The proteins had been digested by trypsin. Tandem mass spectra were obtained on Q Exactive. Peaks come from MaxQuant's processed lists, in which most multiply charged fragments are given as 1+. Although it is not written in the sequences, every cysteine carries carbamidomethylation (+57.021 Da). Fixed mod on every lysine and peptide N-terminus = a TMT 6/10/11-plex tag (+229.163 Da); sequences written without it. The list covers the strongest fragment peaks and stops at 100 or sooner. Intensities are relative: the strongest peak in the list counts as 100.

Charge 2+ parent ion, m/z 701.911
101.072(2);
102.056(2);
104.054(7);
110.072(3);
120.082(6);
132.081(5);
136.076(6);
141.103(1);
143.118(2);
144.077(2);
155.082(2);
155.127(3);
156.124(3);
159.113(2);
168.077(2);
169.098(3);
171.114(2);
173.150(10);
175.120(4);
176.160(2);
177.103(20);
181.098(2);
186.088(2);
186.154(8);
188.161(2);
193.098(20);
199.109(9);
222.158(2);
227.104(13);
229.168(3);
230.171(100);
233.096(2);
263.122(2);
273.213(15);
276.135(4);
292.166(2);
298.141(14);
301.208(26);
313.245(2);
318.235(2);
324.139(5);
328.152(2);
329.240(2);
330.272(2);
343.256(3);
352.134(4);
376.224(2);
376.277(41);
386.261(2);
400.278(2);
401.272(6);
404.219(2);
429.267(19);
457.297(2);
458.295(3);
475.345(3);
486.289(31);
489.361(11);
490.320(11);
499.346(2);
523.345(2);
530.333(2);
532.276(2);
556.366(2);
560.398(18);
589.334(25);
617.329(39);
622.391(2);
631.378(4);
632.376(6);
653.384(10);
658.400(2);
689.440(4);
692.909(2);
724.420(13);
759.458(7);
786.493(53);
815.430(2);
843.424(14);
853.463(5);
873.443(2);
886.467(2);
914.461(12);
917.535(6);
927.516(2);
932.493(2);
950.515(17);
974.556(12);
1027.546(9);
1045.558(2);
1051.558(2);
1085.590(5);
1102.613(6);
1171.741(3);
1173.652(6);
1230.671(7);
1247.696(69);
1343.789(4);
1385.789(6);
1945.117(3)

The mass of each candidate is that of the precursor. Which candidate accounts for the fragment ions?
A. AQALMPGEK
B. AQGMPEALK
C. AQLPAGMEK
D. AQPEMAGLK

Option B.

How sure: 99%
Peaks accounted for:
- immonium Q, 101.072
- immonium E, 102.056
- immonium M, 104.054
- intact tag, 230.171
- a1+, 273.213
- internal PEA, 298.141
- b1+, 301.208
- y1+, 376.277
- a2+, 401.272
- b2+, 429.267
- a3+, 458.295
- b3+, 486.289
- y2+, 489.361
- y3+, 560.398
- a4+, 589.334
- b4+, 617.329
- y4+, 689.440
- precursor-H2O++, 692.909
- y5+, 786.493
- a6+, 815.430
- b6+, 843.424
- a7+, 886.467
- b7+, 914.461
- y6+, 917.535
- y7+, 974.556
- b8+, 1027.546
- y8-NH3+, 1085.590
- y8+, 1102.613